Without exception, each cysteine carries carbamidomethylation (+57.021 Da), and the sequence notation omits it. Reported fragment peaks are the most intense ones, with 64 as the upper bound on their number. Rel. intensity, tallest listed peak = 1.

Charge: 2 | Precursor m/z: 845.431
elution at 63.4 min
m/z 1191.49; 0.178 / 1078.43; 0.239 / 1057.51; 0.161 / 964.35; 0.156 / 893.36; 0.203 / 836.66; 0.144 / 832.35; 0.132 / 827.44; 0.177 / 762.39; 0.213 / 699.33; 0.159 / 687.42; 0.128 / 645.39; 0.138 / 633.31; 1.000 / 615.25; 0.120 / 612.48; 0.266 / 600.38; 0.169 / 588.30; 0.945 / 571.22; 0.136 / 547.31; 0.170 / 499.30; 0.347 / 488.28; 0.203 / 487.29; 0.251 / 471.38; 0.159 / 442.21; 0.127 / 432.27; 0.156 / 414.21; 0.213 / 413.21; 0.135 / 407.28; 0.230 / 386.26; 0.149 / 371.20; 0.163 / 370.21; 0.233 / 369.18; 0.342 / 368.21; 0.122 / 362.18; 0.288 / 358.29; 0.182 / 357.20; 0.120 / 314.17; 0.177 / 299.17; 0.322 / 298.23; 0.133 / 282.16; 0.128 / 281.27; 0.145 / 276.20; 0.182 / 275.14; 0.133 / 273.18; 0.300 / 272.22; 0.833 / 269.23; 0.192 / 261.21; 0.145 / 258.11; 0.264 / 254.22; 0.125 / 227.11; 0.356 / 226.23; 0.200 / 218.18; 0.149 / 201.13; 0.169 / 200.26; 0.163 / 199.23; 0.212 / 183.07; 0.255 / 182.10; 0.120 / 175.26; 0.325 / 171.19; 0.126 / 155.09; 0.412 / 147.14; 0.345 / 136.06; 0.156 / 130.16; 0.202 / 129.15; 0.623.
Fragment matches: 147.14 -> y1 +K, 276.20 -> y2 +E, 407.28 -> y3 +M, 633.31 -> y5 +PE, 762.39 -> y6 +E, 893.36 -> y7 +M, 964.35 -> y8 +A, 1078.43 -> y9 +N, 1191.49 -> y10 +I, 299.17 -> b3 +KAV, 386.26 -> b4 +S, 499.30 -> b5 +L, 612.48 -> b6 +I, 1057.51 -> b10, 129.15 -> y1-H2O, 258.11 -> y2-H2O, 615.25 -> y5-H2O, 182.10 -> b2-H2O, 183.07 -> b2-NH3, 281.27 -> b3-H2O, 368.21 -> b4-H2O, 369.18 -> b4-NH3, 358.29 -> a4, 471.38 -> a5, 836.66 -> prec-H2O++
Assignment: KAVSLINAMEPEMEK
Confidence: 0.99
Theoretical neutral mass: 1688.8477 Da
Bonds covered: 11 of 14
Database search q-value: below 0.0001

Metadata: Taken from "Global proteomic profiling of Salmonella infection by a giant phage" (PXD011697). Sample from Salmonella phage SPN3US. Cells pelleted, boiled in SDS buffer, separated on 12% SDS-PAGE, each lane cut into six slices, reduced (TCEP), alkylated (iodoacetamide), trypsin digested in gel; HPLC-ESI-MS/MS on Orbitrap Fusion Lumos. Recorded for this sample: material: cells; medium: M9CA medium with glucose. Enzymatic digestion was performed using trypsin. The measurements were made on Orbitrap Fusion Lumos. Fragments were measured at unit resolution, so match them within 0.5 m/z.